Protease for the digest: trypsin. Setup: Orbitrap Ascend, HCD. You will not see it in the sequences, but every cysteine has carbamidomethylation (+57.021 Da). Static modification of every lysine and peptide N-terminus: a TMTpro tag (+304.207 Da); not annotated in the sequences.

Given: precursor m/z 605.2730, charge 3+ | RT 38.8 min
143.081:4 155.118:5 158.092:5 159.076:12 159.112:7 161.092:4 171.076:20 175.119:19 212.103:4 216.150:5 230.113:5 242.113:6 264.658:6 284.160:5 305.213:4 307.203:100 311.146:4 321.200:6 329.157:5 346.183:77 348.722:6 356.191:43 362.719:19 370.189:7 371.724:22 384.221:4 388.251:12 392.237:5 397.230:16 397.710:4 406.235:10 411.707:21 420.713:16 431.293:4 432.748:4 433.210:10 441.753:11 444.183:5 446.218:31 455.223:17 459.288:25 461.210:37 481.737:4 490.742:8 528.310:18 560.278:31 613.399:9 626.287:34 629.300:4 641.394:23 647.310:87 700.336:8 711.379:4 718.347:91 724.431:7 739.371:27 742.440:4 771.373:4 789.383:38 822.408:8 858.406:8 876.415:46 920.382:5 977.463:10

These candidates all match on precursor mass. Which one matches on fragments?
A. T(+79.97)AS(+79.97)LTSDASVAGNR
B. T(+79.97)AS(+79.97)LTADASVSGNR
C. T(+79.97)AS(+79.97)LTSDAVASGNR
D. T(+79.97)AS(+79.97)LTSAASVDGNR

The answer is D. Per candidate, the matched b and y ions number 5 for A, 5 for B, 6 for C and 9 for D.

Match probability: 99%
Identified fragments: y7 718.35 | y6 647.31 | y3 346.18 | y9 876.42 | y8 789.38 | y4 461.21 | b3-H3PO4 626.29 | y5 560.28 | b4-H3PO4 739.37 | b2-H3PO4 459.29 | y1 175.12 | internal-SA 159.08 | y10 977.46 | y7-H2O 700.34 | y9-H2O 858.41 | y1-NH3 158.09 | y3-NH3 329.16 | y4-NH3 444.18 | b5-H2O 920.38 | internal-SAA 230.11 | internal-AA 143.08 | y6-H2O 629.30 | y8-H2O 771.37 | internal-SAA-H2O 212.10 | whole tag 305.21